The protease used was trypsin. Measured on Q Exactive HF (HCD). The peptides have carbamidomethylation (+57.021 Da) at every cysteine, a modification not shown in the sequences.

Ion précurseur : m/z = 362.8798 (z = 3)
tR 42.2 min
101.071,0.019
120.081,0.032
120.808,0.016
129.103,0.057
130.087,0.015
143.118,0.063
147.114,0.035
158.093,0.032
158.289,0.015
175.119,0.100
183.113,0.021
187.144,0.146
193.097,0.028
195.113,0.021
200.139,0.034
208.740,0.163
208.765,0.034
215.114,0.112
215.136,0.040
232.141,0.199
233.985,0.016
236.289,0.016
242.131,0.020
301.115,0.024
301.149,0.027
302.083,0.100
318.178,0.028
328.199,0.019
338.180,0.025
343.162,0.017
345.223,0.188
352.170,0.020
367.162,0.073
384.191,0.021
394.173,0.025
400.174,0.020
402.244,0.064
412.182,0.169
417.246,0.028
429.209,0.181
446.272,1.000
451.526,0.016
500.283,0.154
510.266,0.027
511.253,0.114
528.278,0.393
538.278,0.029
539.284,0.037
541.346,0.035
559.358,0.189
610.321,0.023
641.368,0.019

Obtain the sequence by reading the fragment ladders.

Precursor: m/z 362.8798; charge: 3+; neutral mass: 1085.618 Da.

y-ion ladder, read starting at the C-terminus, from H2O plus a proton (19.018):
y1 175.119: +156.101 = R
y2 232.141: +57.022 = G
y3 345.223: +113.082 = L/I
y4 446.272: +101.049 = T
y5 559.358: +113.086 = L/I
From the end of the y ladder to the whole peptide (MH+): 527.27 = an unread stretch

Reading from the N-terminal end, the b series starts at a proton (1.007):
b? 301.149: +300.142 = possibly H + Y, or N + W (order not shown)
b? 429.209: +128.060 = Q
b? 528.278: +99.069 = V

These singly charged ions give only part of the sequence: [300.142]QVLTLGR. L is written for L/I.

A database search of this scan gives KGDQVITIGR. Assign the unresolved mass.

300.142 Da is KGD, whose residues add up to 300.143.
Its calculated mass is 1085.619 Da, and the precursor gives 1085.618.

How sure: high, 99%
Fragment matches: 101.071 (immonium Q), 158.093 (y1-17), 175.119 (y1), 215.114 (y2-17), 232.141 (y2), 301.115 (int GDQ), 301.149 (b3), 328.199 (y3-17), 343.162 (int DQV), 345.223 (y3), 412.182 (b4-17), 429.209 (b4), 446.272 (y4), 500.283 (a5), 510.266 (b5-18), 511.253 (b5-17), 528.278 (b5), 541.346 (y5-18), 559.358 (y5)